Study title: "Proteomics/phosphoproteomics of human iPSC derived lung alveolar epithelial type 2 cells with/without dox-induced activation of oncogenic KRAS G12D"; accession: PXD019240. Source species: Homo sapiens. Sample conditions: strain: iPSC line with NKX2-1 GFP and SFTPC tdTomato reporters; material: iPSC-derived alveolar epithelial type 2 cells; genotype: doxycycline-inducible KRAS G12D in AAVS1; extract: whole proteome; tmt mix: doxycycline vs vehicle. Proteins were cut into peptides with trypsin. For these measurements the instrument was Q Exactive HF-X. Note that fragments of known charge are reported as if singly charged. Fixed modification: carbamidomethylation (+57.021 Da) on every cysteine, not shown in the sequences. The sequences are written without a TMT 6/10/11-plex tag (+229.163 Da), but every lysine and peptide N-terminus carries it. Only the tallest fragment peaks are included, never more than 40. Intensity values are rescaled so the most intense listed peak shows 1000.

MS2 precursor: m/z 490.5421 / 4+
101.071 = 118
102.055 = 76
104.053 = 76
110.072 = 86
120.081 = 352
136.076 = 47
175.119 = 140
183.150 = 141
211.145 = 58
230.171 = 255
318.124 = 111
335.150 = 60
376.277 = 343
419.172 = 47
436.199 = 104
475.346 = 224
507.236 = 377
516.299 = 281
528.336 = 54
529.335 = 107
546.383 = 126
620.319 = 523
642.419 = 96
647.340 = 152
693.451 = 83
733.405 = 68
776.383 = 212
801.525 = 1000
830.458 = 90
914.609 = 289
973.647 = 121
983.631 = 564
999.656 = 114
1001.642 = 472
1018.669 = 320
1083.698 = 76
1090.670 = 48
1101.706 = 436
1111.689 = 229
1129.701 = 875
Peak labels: 175.119 y1; 335.150 y2; 436.199 y3; 507.236 y4; 620.319 y5; 733.405 y6; 830.458 y7; 801.525 b3; 914.609 b4; 1001.642 b5; 1129.701 b6; 318.124 y2-NH3; 419.172 y3-NH3; 983.631 b5-H2O; 1111.689 b6-H2O; 973.647 a5; 1101.706 a6; 183.150 PL-CO internal; 211.145 PL internal; 101.071 immonium Q; 230.171 intact tag
Assignment: KVDLSQPLIATCR
Confidence in the match: 0.99
Mods: only the fixed ones
Formula: C80[13C]8H153N21[15N]2O24S
Calculated mass: 1958.1389 Da
Intensity explained: 68%
From protein: Thiosulfate sulfurtransferase (TST, Q16762)
Order taken from the database: K1-D3